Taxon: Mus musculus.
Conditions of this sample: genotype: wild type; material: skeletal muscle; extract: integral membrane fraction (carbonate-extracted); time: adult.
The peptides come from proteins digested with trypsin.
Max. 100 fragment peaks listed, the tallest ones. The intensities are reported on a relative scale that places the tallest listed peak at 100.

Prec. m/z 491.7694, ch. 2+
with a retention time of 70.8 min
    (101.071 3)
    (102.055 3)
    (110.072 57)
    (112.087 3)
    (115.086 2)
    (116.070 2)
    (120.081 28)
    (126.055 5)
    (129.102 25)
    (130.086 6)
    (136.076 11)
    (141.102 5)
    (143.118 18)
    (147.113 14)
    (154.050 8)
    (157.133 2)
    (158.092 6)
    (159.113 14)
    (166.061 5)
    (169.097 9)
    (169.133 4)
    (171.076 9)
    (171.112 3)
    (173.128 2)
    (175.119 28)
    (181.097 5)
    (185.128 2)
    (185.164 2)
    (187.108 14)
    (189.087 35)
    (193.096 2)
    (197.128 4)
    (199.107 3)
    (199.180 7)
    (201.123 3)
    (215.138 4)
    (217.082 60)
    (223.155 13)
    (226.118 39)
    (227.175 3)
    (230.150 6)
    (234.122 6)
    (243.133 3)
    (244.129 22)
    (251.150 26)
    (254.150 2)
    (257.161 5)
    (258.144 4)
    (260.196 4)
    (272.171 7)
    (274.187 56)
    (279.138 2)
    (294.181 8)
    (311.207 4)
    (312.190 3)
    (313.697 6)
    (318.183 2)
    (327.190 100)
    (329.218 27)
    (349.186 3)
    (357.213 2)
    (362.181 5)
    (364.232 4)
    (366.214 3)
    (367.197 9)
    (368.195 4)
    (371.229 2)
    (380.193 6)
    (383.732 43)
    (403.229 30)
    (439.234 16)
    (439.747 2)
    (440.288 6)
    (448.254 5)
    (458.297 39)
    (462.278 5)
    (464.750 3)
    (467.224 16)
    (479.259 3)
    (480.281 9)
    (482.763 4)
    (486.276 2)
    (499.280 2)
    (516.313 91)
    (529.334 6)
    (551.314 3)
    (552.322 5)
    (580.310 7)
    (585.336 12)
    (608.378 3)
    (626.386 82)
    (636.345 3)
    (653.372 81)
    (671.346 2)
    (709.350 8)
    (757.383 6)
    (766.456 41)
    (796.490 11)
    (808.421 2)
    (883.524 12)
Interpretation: SELHLEVR
Confidence: secure
Chemical formula: C42H71N13O14; Monoisotopic mass: 981.5243 Da; Share of listed intensity explained: 55%; Backbone bonds with an ion: 7 of 7; Organism: Mus musculus; Residues the ladder does not order: none
Ions assigned:
* 102.055 = immonium E
* 110.072 = immonium H
* 112.087 = immonium R-NH3
* 158.092 = y1-NH3
* 175.119 = y1
* 189.087 = a2
* 215.138 = internal-EL-CO
* 217.082 = b2
* 223.155 = internal-LH-CO
* 243.133 = internal-EL
* 251.150 = internal-LH
* 257.161 = y2-NH3
* 274.187 = y2
* 318.183 = y5-H2O++
* 327.190 = y5++
* 362.181 = internal-ELH-H2O
* 364.232 = internal-LHL
* 380.193 = internal-ELH
* 383.732 = y6++
* 403.229 = y3
* 448.254 = y7++
* 467.224 = b4
* 479.259 = internal-HLEV
* 482.763 = prec-H2O++
* 516.313 = y4
* 580.310 = b5
* 636.345 = y5-NH3
* 653.372 = y5
* 709.350 = b6
* 766.456 = y6
* 808.421 = b7